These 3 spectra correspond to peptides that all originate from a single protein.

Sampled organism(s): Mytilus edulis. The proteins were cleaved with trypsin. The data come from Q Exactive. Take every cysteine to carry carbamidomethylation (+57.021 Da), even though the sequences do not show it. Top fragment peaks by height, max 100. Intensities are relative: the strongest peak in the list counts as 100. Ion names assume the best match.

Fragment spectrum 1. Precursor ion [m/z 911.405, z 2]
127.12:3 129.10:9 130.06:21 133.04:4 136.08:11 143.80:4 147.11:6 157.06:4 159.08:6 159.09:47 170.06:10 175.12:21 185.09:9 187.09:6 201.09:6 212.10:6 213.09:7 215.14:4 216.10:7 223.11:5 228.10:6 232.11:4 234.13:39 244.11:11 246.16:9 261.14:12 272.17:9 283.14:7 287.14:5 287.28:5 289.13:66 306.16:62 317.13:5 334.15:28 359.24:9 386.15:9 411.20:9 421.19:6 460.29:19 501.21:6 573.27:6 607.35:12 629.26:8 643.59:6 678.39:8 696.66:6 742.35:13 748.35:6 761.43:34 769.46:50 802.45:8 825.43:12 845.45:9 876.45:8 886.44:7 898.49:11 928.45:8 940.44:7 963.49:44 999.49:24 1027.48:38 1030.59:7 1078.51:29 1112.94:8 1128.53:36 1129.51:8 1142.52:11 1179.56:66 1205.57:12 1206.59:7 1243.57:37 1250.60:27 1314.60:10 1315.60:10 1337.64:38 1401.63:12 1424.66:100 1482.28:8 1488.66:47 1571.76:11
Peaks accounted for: 175.12 y1, 246.16 y2, 359.24 y3, 460.29 y4, 607.35 y5, 678.39 y6, 825.43 y7, 1027.48 y9, 1142.52 y10, 1314.60 y12, 1401.63 y13, 1488.66 y14, 334.15 b2, 421.19 b3, 761.43 y7-CH4SO, 876.45 y8-CH4SO, 963.49 y9-CH4SO, 1078.51 y10-CH4SO, 1179.56 y11-CH4SO, 1250.60 y12-CH4SO, 1424.66 y14-CH4SO, 306.16 a2, 159.09 imm(W), 1315.60 y12 13C
Possible identities: {"WFSSATDSDM[Oxidation]AFTLAR": 0.99}

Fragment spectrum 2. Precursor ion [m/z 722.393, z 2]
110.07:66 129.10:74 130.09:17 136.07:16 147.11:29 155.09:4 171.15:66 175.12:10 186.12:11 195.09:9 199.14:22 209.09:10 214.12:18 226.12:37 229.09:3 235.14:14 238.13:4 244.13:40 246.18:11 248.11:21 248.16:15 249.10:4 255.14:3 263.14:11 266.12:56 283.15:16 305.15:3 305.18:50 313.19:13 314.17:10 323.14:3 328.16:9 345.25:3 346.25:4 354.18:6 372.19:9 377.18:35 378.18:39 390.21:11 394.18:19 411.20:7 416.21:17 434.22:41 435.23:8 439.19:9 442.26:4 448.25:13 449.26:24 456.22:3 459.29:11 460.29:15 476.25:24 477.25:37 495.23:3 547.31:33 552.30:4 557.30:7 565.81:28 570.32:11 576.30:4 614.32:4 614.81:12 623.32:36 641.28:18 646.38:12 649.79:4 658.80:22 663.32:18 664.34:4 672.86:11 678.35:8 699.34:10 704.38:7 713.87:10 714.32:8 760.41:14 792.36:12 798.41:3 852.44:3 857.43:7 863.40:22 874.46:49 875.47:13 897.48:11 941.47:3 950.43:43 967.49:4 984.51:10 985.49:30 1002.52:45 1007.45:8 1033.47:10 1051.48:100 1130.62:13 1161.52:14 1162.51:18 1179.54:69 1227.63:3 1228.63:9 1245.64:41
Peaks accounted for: 147.11 y1, 248.16 y2, 305.18 y3, 434.22 y4, 547.31 y5, 646.38 y6, 760.41 y7, 874.46 y8, 1002.52 y9, 1130.62 y10, 565.81 y10++, 1245.64 y11, 623.32 y11++, 672.86 y12++, 199.14 b2, 314.17 b3, 442.26 b4, 570.32 b5, 798.41 b7, 897.48 b8, 129.10 y1-H2O, 130.09 y1-NH3, 416.21 y4-H2O, 857.43 y8-NH3, 984.51 y9-H2O, 985.49 y9-NH3, 557.30 y10-NH3++, 1227.63 y11-H2O, 614.32 y11-H2O++, 614.81 y11-NH3++, 664.34 y12-NH3++, 171.15 a2, 328.16 int(NNV), 372.19 int(DKQ), 456.22 int(QNNV)
Possible identities: {"VVDKQNNVIEGTK": 0.99}

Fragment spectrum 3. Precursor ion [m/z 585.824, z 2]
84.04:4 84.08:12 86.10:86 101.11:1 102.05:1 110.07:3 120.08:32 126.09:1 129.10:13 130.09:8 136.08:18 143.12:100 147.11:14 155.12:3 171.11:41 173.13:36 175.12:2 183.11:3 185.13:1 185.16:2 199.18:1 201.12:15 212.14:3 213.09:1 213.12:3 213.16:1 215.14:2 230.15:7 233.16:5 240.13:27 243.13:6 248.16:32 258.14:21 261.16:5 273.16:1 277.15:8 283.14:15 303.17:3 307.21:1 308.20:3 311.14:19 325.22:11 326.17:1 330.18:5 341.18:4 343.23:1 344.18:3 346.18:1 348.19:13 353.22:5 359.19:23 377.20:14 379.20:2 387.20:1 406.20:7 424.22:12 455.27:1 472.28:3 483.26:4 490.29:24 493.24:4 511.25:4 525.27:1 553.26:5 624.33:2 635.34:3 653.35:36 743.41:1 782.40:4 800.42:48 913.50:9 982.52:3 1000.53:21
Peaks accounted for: 147.11 y1, 248.16 y2, 377.20 y3, 490.29 y4, 653.35 y5, 800.42 y6, 913.50 y7, 1000.53 y8, 171.11 b2, 258.14 b3, 129.10 y1-H2O, 130.09 y1-NH3, 359.19 y3-H2O, 472.28 y4-H2O, 635.34 y5-H2O, 782.40 y6-H2O, 982.52 y8-H2O, 240.13 b3-H2O, 353.22 b4-H2O, 143.12 a2, 230.15 a3, 173.13 int(LS-CO), 183.11 int(LS-H2O), 201.12 int(LS), 215.14 int(LE-CO), 233.16 int(LF-CO), 243.13 int(LE), 261.16 int(LF), 277.15 int(YL), 283.14 int(FY-CO), 311.14 int(FY), 326.17 int(LET-H2O), 344.18 int(LET), 348.19 int(SLF), 406.20 int(YLE), 424.22 int(LFY), 511.25 int(SLFY), 553.26 int(FYLE), 84.04 imm(E-H2O), 84.08 imm(K-NH3), 86.10 imm(L/I), 101.11 imm(K), 102.05 imm(E), 120.08 imm(F), 136.08 imm(Y)
Possible identities: {"GLSLFYLETK": 0.99}

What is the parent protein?
Acyl-CoA dehydrogenase family member 11 (MEDL_67430, A0A8S3VH60).

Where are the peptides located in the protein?
WFSSATDSDMAFTLAR (57-72), VVDKQNNVIEGTK (73-85), GLSLFYLETK (86-95).

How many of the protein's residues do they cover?
Out of 349 residues, 39; that is 11%.